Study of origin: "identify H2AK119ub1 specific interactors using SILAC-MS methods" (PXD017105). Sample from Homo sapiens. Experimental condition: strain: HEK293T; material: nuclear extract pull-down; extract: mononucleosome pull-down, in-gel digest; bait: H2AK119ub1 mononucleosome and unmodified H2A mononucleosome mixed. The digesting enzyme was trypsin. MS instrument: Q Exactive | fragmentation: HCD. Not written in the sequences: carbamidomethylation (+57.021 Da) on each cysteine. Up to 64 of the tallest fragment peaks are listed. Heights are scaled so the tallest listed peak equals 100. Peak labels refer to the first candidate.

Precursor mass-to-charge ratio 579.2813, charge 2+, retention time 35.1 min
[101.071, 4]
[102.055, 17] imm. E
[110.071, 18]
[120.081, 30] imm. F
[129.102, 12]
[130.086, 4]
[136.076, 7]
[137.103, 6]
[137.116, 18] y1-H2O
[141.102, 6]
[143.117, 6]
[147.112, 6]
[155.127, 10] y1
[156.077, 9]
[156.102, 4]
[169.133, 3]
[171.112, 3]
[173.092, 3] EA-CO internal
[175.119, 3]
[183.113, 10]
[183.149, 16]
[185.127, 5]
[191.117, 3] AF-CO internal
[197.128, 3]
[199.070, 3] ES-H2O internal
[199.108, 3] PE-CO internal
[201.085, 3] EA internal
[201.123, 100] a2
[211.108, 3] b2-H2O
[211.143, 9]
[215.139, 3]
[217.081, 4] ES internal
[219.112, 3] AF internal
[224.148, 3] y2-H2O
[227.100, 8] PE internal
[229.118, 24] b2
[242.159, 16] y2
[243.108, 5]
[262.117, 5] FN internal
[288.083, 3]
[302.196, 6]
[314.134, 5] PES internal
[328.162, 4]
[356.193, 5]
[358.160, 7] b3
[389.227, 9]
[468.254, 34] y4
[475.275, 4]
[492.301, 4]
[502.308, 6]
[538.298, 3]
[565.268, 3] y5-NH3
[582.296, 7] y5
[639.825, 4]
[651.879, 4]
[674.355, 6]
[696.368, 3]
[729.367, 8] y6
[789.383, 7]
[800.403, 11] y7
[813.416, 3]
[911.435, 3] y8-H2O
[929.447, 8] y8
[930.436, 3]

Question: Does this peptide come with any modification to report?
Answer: Yes. Present: a heavy SILAC label on K10.

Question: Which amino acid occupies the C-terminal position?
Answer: It is lysine (K).

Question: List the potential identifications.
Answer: DLEAFNPESK(+8) (high, 99%)

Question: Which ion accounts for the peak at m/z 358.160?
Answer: The ion observed at m/z 358.160 is b3. It represents the first 3 residues (DLE), charge 1+.